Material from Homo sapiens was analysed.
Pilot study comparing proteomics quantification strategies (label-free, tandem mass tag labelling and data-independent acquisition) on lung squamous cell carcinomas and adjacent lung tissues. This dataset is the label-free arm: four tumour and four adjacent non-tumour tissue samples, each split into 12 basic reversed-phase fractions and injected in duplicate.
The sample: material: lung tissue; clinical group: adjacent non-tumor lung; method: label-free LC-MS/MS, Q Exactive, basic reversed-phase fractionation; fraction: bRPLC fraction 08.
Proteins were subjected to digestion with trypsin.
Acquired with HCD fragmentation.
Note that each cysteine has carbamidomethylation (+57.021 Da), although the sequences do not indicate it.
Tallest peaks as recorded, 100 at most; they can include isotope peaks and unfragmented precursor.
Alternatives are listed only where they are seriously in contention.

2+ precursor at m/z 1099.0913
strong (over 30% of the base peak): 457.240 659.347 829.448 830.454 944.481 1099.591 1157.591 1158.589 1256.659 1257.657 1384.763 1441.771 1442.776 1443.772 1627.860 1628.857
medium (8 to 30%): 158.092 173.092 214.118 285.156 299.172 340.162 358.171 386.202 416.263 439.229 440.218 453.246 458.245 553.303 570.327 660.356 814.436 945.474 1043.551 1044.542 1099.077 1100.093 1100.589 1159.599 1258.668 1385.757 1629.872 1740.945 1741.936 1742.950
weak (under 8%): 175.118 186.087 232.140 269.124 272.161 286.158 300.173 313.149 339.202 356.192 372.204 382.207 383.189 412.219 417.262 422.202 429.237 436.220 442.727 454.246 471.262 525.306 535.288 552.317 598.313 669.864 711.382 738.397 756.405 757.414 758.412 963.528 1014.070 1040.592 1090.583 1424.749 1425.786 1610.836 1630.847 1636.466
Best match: TAVNALWGKVNVDAVGGEALGR
How sure: confident, 99%
Modified residues: none | Chemical formula: C96H157N29O30 | Calculated mass: 2196.1651 Da | Matched intensity: 83%
Interpreted peaks: 1441.771 y(15), 829.448 y(9), 1442.776 y(15) M+1, 1628.857 y(16) M+1, 1256.659 y(13), 1627.860 y(16), 457.240 b(5), 1157.591 y(12), 1443.772 y(15) M+2, 1257.657 y(13) M+1, 1158.589 y(12) M+1, 659.347 y(7), 830.454 y(9) M+1, 944.481 y(10), 1384.763 y(14), 173.092 b(2), 1629.872 y(16) M+2, 1741.936 y(17) M+1, 1385.757 y(14) M+1, 285.156 internal AVN, 440.218 b(5)-NH3, 1740.945 y(17), 1043.551 y(11), 814.436 y(16) 2+, 1258.668 y(13) M+2, 570.327 b(6), 439.229 b(5)-H2O, 416.263 y(4), 1742.950 y(17) M+2, 299.172 internal NAL, 214.118 internal VN, 458.245 b(5) M+1, 1159.599 y(12) M+2, 158.092 y(1)-NH3, 660.356 y(7) M+1, 553.303 b(6)-NH3, 386.202 b(4), 175.118 y(1), 1090.583 precursor-NH3 2+, 356.192 internal AVNA, 372.204 internal WGK, 1424.749 y(15)-NH3, 552.317 b(6)-H2O, 1040.592 b(10), 300.173 internal LW, 186.087 internal NA, 232.140 y(2), 758.412 y(8), 1610.836 y(16)-NH3, 417.262 y(4) M+1, 963.528 y(19) 2+, 756.405 b(7), 738.397 b(7)-H2O, 711.382 b(14)-H2O 2+, 272.161 b(3), 286.158 internal AVN M+1